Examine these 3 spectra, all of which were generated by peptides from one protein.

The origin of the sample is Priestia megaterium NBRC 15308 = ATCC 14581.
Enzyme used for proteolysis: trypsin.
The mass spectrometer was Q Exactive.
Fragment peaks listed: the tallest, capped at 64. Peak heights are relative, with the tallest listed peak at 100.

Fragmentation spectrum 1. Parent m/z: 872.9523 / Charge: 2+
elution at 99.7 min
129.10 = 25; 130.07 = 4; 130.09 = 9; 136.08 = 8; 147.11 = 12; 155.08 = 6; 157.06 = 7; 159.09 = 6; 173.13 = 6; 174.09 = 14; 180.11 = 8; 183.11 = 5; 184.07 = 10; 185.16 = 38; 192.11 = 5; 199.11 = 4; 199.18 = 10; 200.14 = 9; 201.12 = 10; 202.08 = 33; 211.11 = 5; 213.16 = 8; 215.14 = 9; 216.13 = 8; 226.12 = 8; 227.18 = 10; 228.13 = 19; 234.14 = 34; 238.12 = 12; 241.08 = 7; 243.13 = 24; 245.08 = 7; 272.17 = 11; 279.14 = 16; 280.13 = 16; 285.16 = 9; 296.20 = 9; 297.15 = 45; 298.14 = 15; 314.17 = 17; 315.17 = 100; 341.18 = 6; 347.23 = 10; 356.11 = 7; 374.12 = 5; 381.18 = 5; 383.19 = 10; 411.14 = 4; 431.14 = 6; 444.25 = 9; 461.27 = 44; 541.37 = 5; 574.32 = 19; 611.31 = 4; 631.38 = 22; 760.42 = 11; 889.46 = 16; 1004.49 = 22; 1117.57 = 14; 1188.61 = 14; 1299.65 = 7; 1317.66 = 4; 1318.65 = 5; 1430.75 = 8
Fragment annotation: 129.10 [y1-H2O] | 130.09 [y1-NH3] | 147.11 [y1] | 173.13 [int. SI-CO] | 174.09 [a2] | 183.11 [int. SI-H2O] | 184.07 [b2-H2O] | 199.18 [int. IL-CO] | 200.14 [int. IN-CO] | 201.12 [int. SI] | 202.08 [b2] | 215.14 [int. LE-CO] | 216.13 [y2-H2O] | 227.18 [int. IL] | 228.13 [int. IN] | 234.14 [y2] | 243.13 [int. LE] | 245.08 [int. DE] | 285.16 [int. GIN] | 297.15 [b3-H2O] | 298.14 [b3-NH3] | 314.17 [int. LEA] | 315.17 [b3] | 347.23 [y3] | 356.11 [int. DEE-H2O] | 374.12 [int. DEE] | 431.14 [int. DEEG] | 444.25 [y4-NH3] | 461.27 [y4] | 611.31 [b6-NH3] | 631.38 [y6] | 760.42 [y7] | 889.46 [y8] | 1004.49 [y9] | 1117.57 [y10] | 1188.61 [y11] | 1299.65 [y12-H2O] | 1317.66 [y12] | 1430.75 [y13]
Matches: {"NSILEALDEEGINLSK": "99%"}

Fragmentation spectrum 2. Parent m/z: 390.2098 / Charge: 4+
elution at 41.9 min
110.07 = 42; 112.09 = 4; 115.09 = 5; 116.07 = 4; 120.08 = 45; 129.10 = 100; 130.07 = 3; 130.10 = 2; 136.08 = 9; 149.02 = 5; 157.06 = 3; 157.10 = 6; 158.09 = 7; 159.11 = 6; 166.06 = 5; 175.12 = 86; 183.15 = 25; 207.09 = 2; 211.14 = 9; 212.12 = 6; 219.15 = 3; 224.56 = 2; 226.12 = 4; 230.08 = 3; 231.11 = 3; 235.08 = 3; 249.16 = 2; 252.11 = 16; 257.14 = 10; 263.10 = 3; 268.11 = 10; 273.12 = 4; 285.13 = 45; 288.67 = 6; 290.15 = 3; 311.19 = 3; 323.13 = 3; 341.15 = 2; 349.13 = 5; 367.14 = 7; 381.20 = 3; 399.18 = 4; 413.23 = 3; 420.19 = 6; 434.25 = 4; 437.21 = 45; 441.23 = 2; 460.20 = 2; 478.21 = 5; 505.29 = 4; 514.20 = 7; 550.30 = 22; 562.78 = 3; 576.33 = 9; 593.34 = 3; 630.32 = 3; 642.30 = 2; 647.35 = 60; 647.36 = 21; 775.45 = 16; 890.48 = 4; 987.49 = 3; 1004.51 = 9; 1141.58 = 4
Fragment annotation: 110.07 [imm H] | 112.09 [imm R-NH3] | 120.08 [imm F] | 129.10 [int. GV-CO] | 157.10 [int. GV] | 158.09 [y1-NH3] | 175.12 [y1] | 183.15 [int. PI-CO] | 211.14 [int. PI] | 230.08 [int. ND] | 252.11 [int. HN] | 257.14 [int. FH-CO] | 263.10 [int. FD] | 273.12 [y2-NH3] | 285.13 [int. FH] | 290.15 [y2] | 367.14 [int. HND] | 381.20 [y9+++] | 399.18 [int. FHN] | 420.19 [y3-NH3] | 437.21 [y3] | 441.23 [int. GVFH] | 514.20 [int. FHND] | 550.30 [y4] | 562.78 [y9-NH3++] | 630.32 [y5-NH3] | 647.35 [y5] | 775.45 [y6] | 890.48 [y7] | 987.49 [y8-NH3] | 1004.51 [y8] | 1141.58 [y9]
Matches: {"IGVFHNDKPIFDR": "99%"}

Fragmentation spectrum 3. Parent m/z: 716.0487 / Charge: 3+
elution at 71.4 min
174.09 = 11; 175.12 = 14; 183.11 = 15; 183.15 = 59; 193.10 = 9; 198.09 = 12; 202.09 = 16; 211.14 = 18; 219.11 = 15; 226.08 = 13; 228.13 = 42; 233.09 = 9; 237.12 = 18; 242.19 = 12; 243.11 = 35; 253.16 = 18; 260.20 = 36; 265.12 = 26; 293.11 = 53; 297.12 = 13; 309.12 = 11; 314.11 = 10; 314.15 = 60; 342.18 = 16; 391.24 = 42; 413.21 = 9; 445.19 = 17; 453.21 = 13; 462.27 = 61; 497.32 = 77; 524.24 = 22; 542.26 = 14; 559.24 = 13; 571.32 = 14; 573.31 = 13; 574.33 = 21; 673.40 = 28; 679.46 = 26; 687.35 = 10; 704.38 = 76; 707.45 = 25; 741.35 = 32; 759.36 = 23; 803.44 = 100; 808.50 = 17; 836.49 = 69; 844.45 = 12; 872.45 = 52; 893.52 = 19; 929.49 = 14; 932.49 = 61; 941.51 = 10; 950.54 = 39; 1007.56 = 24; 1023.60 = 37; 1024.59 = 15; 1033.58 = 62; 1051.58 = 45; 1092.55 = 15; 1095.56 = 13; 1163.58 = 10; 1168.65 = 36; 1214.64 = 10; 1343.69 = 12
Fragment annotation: 183.15 [int. PI-CO] | 211.14 [int. PI] | 228.13 [b3] | 237.12 [int. TY-CO] | 242.19 [y2-H2O] | 243.11 [int. NQ] | 260.20 [y2] | 265.12 [int. TY] | 293.11 [int. YE] | 314.15 [int. NQA] | 342.18 [int. VNQ] | 391.24 [y3] | 413.21 [int. VNQA] | 445.19 [int. NQAM] | 462.27 [y4] | 497.32 [b5] | 573.31 [y5-NH3] | 679.46 [a7] | 687.35 [y6-NH3] | 704.38 [y6] | 707.45 [b7] | 803.44 [y7] | 808.50 [a8] | 836.49 [b8] | 893.52 [b9] | 932.49 [y8] | 950.54 [b10] | 1033.58 [b11-H2O] | 1051.58 [b11] | 1095.56 [y9] | 1214.64 [b12] | 1343.69 [b13]
Matches: {"GGLLRPIEGGTYEVNQAMLK": "99%"}

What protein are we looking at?
Probable butyrate kinase (buk, A0A0B6AFK1).

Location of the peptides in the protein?
IGVFHNDKPIFDR (18-30), NSILEALDEEGINLSK (54-69), GGLLRPIEGGTYEVNQAMLK (77-96).

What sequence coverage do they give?
49 of 359 residues (14%).